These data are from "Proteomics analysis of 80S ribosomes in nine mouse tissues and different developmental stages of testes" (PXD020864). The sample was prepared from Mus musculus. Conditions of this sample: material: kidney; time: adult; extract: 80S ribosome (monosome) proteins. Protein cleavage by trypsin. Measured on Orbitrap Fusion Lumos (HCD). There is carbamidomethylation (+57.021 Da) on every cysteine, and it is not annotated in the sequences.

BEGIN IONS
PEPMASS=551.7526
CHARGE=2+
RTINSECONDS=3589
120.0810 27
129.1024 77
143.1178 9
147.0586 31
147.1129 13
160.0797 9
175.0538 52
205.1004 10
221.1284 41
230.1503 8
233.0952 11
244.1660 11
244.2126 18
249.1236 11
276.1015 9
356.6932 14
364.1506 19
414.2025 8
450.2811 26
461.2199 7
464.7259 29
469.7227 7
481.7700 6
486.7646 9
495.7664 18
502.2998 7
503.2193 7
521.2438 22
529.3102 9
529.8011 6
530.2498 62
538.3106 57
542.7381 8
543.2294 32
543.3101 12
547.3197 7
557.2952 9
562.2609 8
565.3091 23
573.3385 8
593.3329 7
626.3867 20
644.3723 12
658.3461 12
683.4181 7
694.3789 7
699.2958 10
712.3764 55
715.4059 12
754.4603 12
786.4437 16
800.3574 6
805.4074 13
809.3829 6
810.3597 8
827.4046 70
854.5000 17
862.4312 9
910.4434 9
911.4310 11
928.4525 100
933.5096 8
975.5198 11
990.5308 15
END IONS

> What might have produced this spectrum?
(carb)-MTDFDRFK
Match confidence: 90%

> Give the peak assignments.
120.0810 immonium F
129.1024 y1-H2O
147.0586 a1
147.1129 y1
175.0538 b1
276.1015 b2
356.6932 y5++
364.1506 int(TDF)
414.2025 y6++
450.2811 y3
464.7259 y7++
565.3091 y4
712.3764 y5
827.4046 y6
910.4434 y7-H2O
911.4310 y7-NH3
928.4525 y7

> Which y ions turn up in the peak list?
y1, y3, y4, y5, y6 and y7.

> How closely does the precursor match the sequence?
The calculated m/z is 551.7529, so the error is -0.6 ppm.